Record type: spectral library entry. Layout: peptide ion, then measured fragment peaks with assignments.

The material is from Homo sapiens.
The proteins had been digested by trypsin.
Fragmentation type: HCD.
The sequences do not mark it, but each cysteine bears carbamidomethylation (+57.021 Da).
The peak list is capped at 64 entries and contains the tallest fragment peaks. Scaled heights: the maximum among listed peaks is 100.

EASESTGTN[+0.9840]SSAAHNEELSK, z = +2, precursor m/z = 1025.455
129.103	5	y1-H2O
147.114	5	y1
171.077	4	?
173.092	5	a2
183.077	4	b2-H2O
199.073	7	internal SE-H2O
201.088	5	b2
213.992	4	?
217.083	18	internal SE
234.147	38	y2
256.007	4	?
270.111	8	b3-H2O
284.011	20	?
286.104	4	internal SES-H2O
286.754	4	?
288.121	6	b3
304.115	6	internal SES
313.027	15	?
315.040	4	?
347.230	21	y3
381.141	13	?
399.153	14	b4-H2O
417.165	7	b4
454.977	5	?
464.966	4	?
465.963	4	?
468.176	5	?
476.276	19	y4
478.981	6	?
486.181	4	b5-H2O
496.997	15	?
507.976	7	?
509.995	35	?
569.224	7	?
605.317	6	y5
719.359	32	y6
719.965	5	?
724.969	4	?
745.309	5	b8-H2O
773.852	14	y15++
817.369	18	y16++
817.876	23	y16++ isotope
856.417	38	y7
860.332	5	b9-H2O
872.881	6	y17-H2O++
878.338	5	b9
881.901	12	y17++
925.410	20	y18++
927.454	27	y8
998.491	25	y9
998.938	7	?
999.474	19	?
1007.442	17	?
1007.941	35	?
1016.451	100	p-H2O++
1085.532	15	y10
1172.555	36	y11
1287.588	26	y12
1389.663	5	?
1445.669	37	y14
1446.648	24	?
1546.705	20	y15
1633.736	7	y16
1686.674	6	?
Assignment confidence: 0.99

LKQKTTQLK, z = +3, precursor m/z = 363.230
111.045	2	?
127.087	2	?
129.055	4	?
129.103	100	y1-H2O
130.087	14	y1-NH3
132.093	4	?
132.103	79	?
136.077	3	?
145.098	2	?
147.114	21	y1
149.015	2	?
149.024	20	?
152.057	13	?
155.118	3	?
156.077	3	?
171.102	5	?
183.100	3	?
183.114	4	?
185.166	8	?
197.130	3	?
197.165	2	?
200.140	32	?
201.125	4	?
201.144	44	?
205.511	2	?
222.125	5	?
229.139	4	?
230.115	3	?
232.141	2	?
233.526	2	?
239.151	18	?
240.136	12	?
242.186	5	b2
247.128	2	?
249.094	3	?
253.072	2	?
257.163	3	?
257.256	2	?
258.115	3	?
260.198	11	y2
261.047	3	?
279.055	3	?
284.010	2	?
305.248	2	?
325.888	3	?
328.125	5	?
330.283	2	?
346.147	3	?
353.703	2	?
370.245	10	b3
388.261	2	y3
415.249	2	y7-NH3++
489.304	14	y4
498.341	3	b4
572.341	3	y5-H2O
573.343	3	?
590.356	21	y5
703.371	3	?
718.447	13	y6
774.427	3	?
828.504	2	b7
829.483	4	y7-NH3
846.525	2	?
861.351	3	?
Assignment confidence: 0.90

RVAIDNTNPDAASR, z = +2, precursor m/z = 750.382
112.087	15	imm. R-NH3
115.087	3	?
115.593	3	?
120.081	3	?
129.102	13	?
134.899	3	?
136.076	6	?
147.113	5	?
153.166	3	?
157.109	6	y1-H2O
158.092	5	y1-NH3
175.119	36	y1
182.081	3	?
201.979	3	?
211.155	3	?
213.086	6	internal PD
245.125	11	y2-NH3
301.194	3	?
335.154	3	?
387.197	4	y4-NH3
404.225	100	y4
419.239	50	?
440.301	5	b4
538.300	6	b5-NH3
555.325	71	b5
557.316	4	?
599.277	4	y6-NH3
616.307	3	y6
686.389	15	?
730.347	3	y7
732.342	5	?
741.873	6	p-NH3++
742.364	3	?
770.424	3	b7
884.452	23	b8
927.428	3	y9-H2O
945.438	58	y9
946.427	20	?
1060.477	7	y10
1079.503	5	b10-NH3
1096.537	58	b10
1099.510	3	?
1244.597	4	y12
1343.664	7	y13
Assignment confidence: 0.99